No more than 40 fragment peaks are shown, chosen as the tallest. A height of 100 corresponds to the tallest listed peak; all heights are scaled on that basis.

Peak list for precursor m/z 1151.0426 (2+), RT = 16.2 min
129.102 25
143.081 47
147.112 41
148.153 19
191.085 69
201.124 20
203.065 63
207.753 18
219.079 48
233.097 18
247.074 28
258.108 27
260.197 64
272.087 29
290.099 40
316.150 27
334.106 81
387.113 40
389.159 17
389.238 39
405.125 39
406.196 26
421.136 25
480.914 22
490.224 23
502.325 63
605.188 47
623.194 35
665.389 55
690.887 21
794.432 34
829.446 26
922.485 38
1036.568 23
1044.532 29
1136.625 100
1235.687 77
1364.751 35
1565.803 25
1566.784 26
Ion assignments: 147.112 (y1), 260.197 (y2), 389.238 (y3), 502.325 (y4), 665.389 (y5), 794.432 (y6), 922.485 (y7), 1136.625 (y9), 1235.687 (y10), 1565.803 (y14), 219.079 (b2), 334.106 (b3), 421.136 (b4), 623.194 (b6), 129.102 (y1-H2O), 605.188 (b6-H2O), 191.085 (a2), 201.124 (LS internal), 203.065 (DS internal), 247.074 (MD internal), 258.108 (QE internal), 272.087 (DSS-H2O internal), 290.099 (DSS internal), 316.150 (SDL internal), 405.125 (DSSD internal), 406.196 (EYL internal)
Match: SMDSSDLSDGAVTLQEYLELK (prob. 0.99)
Modified residues: none
Elemental formula: C97H157N23O39S
Monoisotopic mass: 2300.0730 Da
Precursor error: -1.0 ppm
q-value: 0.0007
Residues the ladder does not order: S1-M2, S5-D6, S8-A11, T13-L14

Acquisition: The enzyme used for digestion was trypsin. Instrument for these spectra: Orbitrap Fusion Lumos.